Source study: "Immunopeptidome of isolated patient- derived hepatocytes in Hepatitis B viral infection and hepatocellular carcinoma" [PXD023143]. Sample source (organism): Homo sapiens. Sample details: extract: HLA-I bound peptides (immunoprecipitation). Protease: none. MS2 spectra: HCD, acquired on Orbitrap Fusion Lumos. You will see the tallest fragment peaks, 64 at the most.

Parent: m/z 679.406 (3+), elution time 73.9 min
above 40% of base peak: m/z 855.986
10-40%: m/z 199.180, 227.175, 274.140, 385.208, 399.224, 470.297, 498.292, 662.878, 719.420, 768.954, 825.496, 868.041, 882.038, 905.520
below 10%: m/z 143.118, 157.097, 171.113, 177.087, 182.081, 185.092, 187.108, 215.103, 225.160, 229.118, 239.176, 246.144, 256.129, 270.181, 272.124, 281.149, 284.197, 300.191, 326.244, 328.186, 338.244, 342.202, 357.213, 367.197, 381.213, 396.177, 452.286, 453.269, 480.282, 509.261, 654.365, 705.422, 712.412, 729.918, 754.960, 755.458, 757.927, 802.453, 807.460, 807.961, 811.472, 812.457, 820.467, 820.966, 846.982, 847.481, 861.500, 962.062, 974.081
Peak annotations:
177.087  y2
274.140  y3
757.927  y15++
807.460  y16++
855.986  y17++
905.520  y18++
962.062  y19++
227.175  b2
326.244  b3
825.496  b16++
882.038  b17++
974.081  b19++
256.129  y3-H2O
846.982  y17-H2O++
847.481  y17-NH3++
199.180  a2
157.097  VG internal
185.092  PS internal
807.961  y16++ iso1
Suggested sequence: LLVPVGPRPPRGPLAELPSA (prob. 0.90)
Calculated monoisotopic mass: 2035.1942 Da | Species: Homo sapiens